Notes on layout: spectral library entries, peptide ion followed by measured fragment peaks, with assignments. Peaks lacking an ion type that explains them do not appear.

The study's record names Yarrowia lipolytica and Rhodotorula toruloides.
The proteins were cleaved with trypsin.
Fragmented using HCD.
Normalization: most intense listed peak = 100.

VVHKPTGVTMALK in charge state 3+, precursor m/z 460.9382
110.070 30 imm H
129.101 33 y1-18
130.085 10 y1-17
147.112 17 y1
171.148 61 a2
199.143 15 b2
237.133 13 internal-VH
260.196 8 y2
266.160 34 internal-HK
304.131 6 internal-TMA
331.232 7 y3
336.202 8 b3
394.892 32 y11^3
409.747 5 b8^2
427.915 18 y12^3
523.306 20 y10^2
525.791 5 b10^2
561.309 6 b11^2
563.321 26 y5
582.830 6 y11-18^2
591.835 69 y11^2
641.369 14 y12^2
719.412 14 b7
820.459 7 y8
899.500 7 y9-18
917.510 100 y9
1045.605 11 y10
Confidence in the match: 0.99